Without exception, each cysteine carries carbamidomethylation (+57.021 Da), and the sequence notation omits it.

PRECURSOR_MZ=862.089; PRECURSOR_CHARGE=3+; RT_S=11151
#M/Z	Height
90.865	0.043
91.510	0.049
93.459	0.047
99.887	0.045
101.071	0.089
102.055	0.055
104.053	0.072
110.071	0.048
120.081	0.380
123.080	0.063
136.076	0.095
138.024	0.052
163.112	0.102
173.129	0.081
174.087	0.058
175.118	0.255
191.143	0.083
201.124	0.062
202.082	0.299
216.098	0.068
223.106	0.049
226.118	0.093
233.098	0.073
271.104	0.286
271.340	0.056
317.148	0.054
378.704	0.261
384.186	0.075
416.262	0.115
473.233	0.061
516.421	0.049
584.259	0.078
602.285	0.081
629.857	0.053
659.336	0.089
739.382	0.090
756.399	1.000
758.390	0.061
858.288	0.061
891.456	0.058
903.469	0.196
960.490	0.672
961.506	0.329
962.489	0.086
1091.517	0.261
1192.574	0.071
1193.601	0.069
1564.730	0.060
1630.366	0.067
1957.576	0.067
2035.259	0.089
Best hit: NSSLAEFVQSLSQTMGFPQDQIR via the M+1 peak (confidence 90%)
Modifications: none; Elemental formula: C111H175N31O38S; Protein match: Ubiquitin carboxyl-terminal hydrolase 7 (USP7, Q93009); Taxon: Homo sapiens; Order not shown by the fragments: N1-S2, S3-A5, F7-Q13, P18-D20, Q21-I22
Peak annotations:
  175.12 y1
  416.26 y3
  756.40 y6
  378.70 y6^2
  903.47 y7
  960.49 y8
  1091.52 y9
  1192.57 y10
  202.08 b2
  473.23 b5
  602.29 b6
  739.38 y6-NH3
  271.10 b3-H2O
  384.19 b4-H2O
  584.26 b6-H2O
  174.09 a2
  173.13 SL-CO internal
  201.12 SL internal
  216.10 QS internal
  226.12 PQ internal
  101.07 Imm-Q
  102.06 Imm-E
  104.05 Imm-M
  120.08 Imm-F

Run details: The sample comes from Homo sapiens. The sample was digested using trypsin. Fragmentation technique: HCD.